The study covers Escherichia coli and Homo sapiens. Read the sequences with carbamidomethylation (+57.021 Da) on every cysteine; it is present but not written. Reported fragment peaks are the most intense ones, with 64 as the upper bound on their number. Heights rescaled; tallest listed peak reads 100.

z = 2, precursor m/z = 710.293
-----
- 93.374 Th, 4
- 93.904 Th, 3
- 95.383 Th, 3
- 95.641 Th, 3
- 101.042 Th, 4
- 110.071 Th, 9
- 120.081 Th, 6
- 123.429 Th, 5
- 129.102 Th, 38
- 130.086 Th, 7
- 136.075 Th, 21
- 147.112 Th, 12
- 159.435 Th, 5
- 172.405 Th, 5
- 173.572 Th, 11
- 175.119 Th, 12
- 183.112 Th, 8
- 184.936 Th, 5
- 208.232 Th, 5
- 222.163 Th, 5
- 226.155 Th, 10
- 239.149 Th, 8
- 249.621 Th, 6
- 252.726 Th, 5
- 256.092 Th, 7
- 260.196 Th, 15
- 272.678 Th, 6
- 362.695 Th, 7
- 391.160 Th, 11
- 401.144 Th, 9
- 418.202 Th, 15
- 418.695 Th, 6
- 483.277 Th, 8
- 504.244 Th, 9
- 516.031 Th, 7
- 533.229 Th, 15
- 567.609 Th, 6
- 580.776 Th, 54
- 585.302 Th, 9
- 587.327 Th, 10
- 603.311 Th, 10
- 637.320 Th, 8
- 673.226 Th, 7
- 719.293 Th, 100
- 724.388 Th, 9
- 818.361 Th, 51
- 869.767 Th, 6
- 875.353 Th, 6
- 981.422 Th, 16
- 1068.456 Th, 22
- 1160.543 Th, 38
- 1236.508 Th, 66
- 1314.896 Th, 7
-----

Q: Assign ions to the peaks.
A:
175.119  y1 +R
418.202  y3 +NE
533.229  y4 +D
719.293  y6 +GE
818.361  y7 +V
981.422  y8 +Y
1068.456  y9 +S
183.112  b2-H3PO4
504.244  b5-H3PO4
603.311  b6-H3PO4
136.075  Y immonium

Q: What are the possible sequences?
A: LS[Phospho]ASYVGEDNER (confidence 98%)